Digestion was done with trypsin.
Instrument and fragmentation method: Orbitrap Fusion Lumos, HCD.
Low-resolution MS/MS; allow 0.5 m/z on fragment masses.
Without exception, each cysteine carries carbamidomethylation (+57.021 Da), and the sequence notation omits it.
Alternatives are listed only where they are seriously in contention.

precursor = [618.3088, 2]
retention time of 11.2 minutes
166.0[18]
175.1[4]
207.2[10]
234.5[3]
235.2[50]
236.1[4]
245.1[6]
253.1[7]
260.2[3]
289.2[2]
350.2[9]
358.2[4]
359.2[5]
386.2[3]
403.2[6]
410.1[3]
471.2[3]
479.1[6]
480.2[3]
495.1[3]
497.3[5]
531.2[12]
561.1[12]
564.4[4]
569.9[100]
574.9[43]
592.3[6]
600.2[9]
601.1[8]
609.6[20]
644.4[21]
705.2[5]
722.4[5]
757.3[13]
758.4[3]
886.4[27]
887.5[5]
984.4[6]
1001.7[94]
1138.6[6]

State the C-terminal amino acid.
Arginine, written R.

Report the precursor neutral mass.
1234.603 Da [(m/z − 1.00728) × 2].

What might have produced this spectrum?
PHDELLQNNR (confidence 99%)

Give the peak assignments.
- 175.1: y1
- 207.2: a2
- 235.2: b2
- 289.2: y2
- 350.2: b3
- 386.2: y3-NH3
- 403.2: y3
- 479.1: b4
- 531.2: y4
- 561.1: y9-H2O^2
- 564.4: a5
- 569.9: y9^2
- 592.3: b5
- 609.6: prec-H2O^2
- 644.4: y5
- 705.2: b6
- 757.3: y6
- 758.4: y6 iso1
- 886.4: y7
- 887.5: y7 iso1
- 984.4: y8-NH3
- 1001.7: y8
- 1138.6: y9

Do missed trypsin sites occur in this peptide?
Zero.